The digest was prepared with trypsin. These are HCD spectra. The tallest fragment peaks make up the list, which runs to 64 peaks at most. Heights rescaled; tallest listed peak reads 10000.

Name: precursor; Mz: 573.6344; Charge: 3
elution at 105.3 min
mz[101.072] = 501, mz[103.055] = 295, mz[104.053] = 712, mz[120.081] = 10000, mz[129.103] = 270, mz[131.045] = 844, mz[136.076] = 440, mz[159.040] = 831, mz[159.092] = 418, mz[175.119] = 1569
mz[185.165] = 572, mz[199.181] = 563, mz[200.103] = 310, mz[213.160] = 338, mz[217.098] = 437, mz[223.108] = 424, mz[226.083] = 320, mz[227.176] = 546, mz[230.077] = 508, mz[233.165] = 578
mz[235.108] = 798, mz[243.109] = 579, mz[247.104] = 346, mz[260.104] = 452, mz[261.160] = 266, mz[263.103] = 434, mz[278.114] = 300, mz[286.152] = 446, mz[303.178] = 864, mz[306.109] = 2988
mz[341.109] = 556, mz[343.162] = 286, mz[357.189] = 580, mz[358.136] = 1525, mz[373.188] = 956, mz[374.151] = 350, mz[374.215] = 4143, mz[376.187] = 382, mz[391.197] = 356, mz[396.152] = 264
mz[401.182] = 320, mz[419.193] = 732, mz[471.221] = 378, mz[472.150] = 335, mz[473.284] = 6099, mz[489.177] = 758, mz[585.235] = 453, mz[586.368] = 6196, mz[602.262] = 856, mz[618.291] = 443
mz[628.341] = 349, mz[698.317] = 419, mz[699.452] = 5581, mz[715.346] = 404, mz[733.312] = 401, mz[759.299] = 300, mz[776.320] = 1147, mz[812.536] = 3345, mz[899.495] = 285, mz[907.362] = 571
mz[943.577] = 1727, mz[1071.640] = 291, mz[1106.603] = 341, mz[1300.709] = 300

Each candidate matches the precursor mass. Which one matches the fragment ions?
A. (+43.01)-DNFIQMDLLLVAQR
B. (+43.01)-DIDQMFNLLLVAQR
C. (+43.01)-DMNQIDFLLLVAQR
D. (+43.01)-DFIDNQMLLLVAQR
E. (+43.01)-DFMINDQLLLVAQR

The peptide is (+43.01)-DFIDNQMLLLVAQR (D). Counting the matched b and y ions gives 9 for A, 9 for B, 9 for C, 15 for D and 10 for E.

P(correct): 99%
Explained peaks: imm(Q) 101.07; imm(M) 104.05; imm(F) 120.08; a1 131.05; b1 159.04; y1 175.12; internal LV-CO 185.17; internal LL-CO 199.18; internal AQ 200.10; internal LV 213.16; internal LL 227.18; internal DN 230.08; internal FI-CO 233.17; internal NQ 243.11; internal FI 261.16; a2 278.11; y2-NH3 286.15; y2 303.18; b2 306.11; internal IDN 343.16; y3-NH3 357.19; internal DNQ 358.14; internal QML 373.19; internal NQM 374.15; y3 374.22; internal FID 376.19; a3 391.20; b3-H2O 401.18; b3 419.19; internal IDNQ 471.22; y4 473.28; internal DNQM 489.18; y5 586.37; y6 699.45; b6-NH3 759.30; b6 776.32; y7 812.54; b7 907.36; y8 943.58; y9 1071.64; y11 1300.71